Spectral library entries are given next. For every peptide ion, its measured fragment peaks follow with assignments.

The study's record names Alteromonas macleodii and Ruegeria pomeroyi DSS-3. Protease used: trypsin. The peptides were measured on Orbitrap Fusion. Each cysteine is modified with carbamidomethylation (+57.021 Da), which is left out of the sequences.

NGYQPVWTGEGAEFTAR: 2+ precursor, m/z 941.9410
159.091 6 imm(W)
169.133 6 internal PV-CO
172.071 17 b2
175.118 11 y1
181.097 3
185.165 2
193.096 3 internal GY-CO
197.129 7 internal PV
213.159 4
215.138 2
216.097 4
221.091 2 internal GY
226.118 3 internal QP
246.155 1 y2
276.097 4
290.113 10
292.129 11 internal YQ
307.140 6 a3
315.166 1
317.123 3 b3-H2O
318.107 10 b3-NH3
325.186 3 internal QPV
335.134 57 b3
347.203 3 y3
349.148 3 internal GYQ
352.160 6
359.134 4
383.207 4 internal PVW
445.182 2 b4-H2O
446.170 3 b4-NH3
463.193 7 b4
466.243 1
484.254 1 internal PVWT
494.277 6
543.229 1
548.284 1
623.309 2 y5
642.289 1 b6-NH3
694.352 1 y6
710.848 1 y13++
711.346 2 y13++ M+1
751.372 13 y7
765.865 7 y14-H2O++
841.957 2
842.469 4
845.369 2
880.414 2 y8
924.564 1
937.435 22 y9
1002.945 1
1038.483 31 y10
1128.495 6
1224.558 37 y11
1260.557 2 b12
1323.643 8
1376.654 3
1402.656 3
1403.678 3
1420.682 100 y13
1455.642 4
1531.721 6 y14-NH3
1548.741 4 y14
Match confidence: confident, 99%

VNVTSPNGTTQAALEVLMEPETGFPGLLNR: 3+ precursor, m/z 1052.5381
155.081 2 internal PG
169.133 2
175.119 4 y1
185.128 2 internal AL
186.123 2 a2
197.092 2 b2-NH3
199.107 5 internal EP-CO
201.123 3 internal VT
212.102 2 internal PN
213.160 2 internal VL
214.118 21 b2
217.136 3 internal LM-CO
227.102 9 internal EP
229.117 2 internal EV
243.133 7 internal LE
245.131 4 internal LM
261.090 5 internal ME
268.165 3 internal PGL
272.136 2 y2-NH3
289.161 6 y2
297.155 3
310.139 2 internal PET-H2O
313.186 11 b3
314.173 3 internal ALE
328.150 5 internal PET
342.203 4 internal LEV
367.160 3
374.173 3 internal LME
384.186 3
385.217 2 y3-NH3
396.224 3 b4-H2O
402.198 2 internal NVTS
402.247 6 y3
414.234 10 b4
465.245 3
466.230 2
478.194 2
483.256 10 b5-H2O
501.266 8 b5
504.245 6
532.239 4 internal PETGF
572.357 2 y5
585.790 8
591.816 3 y11-H2O++
599.277 3 internal PNGTTQ
600.821 9 y11++
612.305 2
621.309 8
652.383 4
669.404 47 y6
670.313 2
677.850 6
686.309 2
721.414 2
724.344 2
733.366 3
733.865 3
741.351 3
742.369 9
791.907 2
792.417 2
816.472 7 y7
828.379 2
837.417 2
854.430 4
870.429 2 b9
873.493 14 y8
941.466 2
966.456 2
974.540 15 y9
983.477 11
1065.520 2
1070.509 4
1082.544 6
1099.532 2 b11
1103.584 4 y10
1152.562 2 b12-H2O
1153.553 3 b12-NH3
1169.581 3
1170.578 5 b12
1171.567 5
1182.625 2 y11-H2O
1183.620 4
1195.627 2
1200.635 100 y11
1223.601 2 b13-H2O
1224.593 4 b13-NH3
1241.611 9 b13
1270.628 2
1311.668 4 y12-H2O
1329.677 20 y12
1354.695 3 b14
1460.718 20 y13
1465.739 2 b15-H2O
1466.724 2
1483.741 5 b15
1573.806 9 y14
1582.801 2 b16
1672.864 2 y15
1802.905 2
Match confidence: confident, 99%